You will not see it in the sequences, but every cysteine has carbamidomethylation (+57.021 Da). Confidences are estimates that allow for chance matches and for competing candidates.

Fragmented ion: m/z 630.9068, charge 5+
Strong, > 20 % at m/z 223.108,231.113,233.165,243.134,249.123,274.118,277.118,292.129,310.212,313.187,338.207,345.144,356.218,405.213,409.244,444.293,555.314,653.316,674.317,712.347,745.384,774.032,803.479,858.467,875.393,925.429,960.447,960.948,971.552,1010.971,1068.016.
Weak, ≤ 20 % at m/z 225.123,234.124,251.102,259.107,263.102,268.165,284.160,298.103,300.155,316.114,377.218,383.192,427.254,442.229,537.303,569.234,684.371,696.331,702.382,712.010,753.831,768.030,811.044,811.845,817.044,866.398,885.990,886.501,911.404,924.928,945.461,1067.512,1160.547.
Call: ELLAQFEGELTAVKDLTEHDRGEHSYY
How sure: 99%
Formula: C139H208N36O48; Calculated monoisotopic mass: 3149.4942 Da; Precursor error: +1.1 ppm; Bond coverage: 15 of 26; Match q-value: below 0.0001; Protein match: Fe/S biogenesis protein NfuA (nfuA, B6ENV8); Location: 168-194; Protein's organism: Aliivibrio salmonicida; Precursor neutral mass: 3149.498 Da; Order taken from the database: E1-L2, G8-E9, K14-D15, L16-D20, R21-E23, H24-S25
Assigned peaks:
| m/z | ion |
|---|---|
| 338.207 | b3-H2O |
| 243.134 | b2 |
| 774.032 | y20+++ |
| 277.118 | int FE |
| 249.123 | int FE-CO |
| 409.244 | b4-H2O |
| 223.108 | int SY-CO |
| 356.218 | b3 |
| 345.144 | y2 |
| 960.948 | y16++ isotope |
| 875.393 | y14++ |
| 1010.971 | y17++ |
| 313.187 | int LAQ |
| 712.347 | y18+++ isotope |
| 925.429 | y15++ isotope |
| 555.314 | b5 |
| 674.317 | y17+++ |
| 960.447 | y16++ |
| 1068.016 | y18++ isotope |
| 427.254 | b4 |
| 251.102 | int SY |
| 225.123 | b2-H2O |
| 712.010 | y18+++ |
| 300.155 | int GEL |
| 298.103 | int EGE-H2O |
| 911.404 | y7 |
| 924.928 | y15++ |
| 259.107 | int FE-H2O |
| 316.114 | int EGE |
| 537.303 | b5-H2O |
| 817.044 | y21+++ |
| 1067.512 | y18++ |
| 1160.547 | y20++ |
| 753.831 | y12++ |
| 702.382 | b6 |
| 569.234 | y4 |
| 684.371 | b6-H2O |
Looks chimeric with: GSFLIDADGLVR (2+), giving b3 292.129, b4 405.213, y4 444.293, y7 745.384, y8 858.467, y9 971.552

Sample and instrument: Source species: Aliivibrio salmonicida LFI1238. Sample conditions: strain: LFI1238; medium: minimal medium with 1% beta-chitin as sole carbon source; time: mid-exponential phase. Cleavage enzyme: trypsin. Tandem mass spectra were obtained on Q Exactive by means of HCD fragmentation.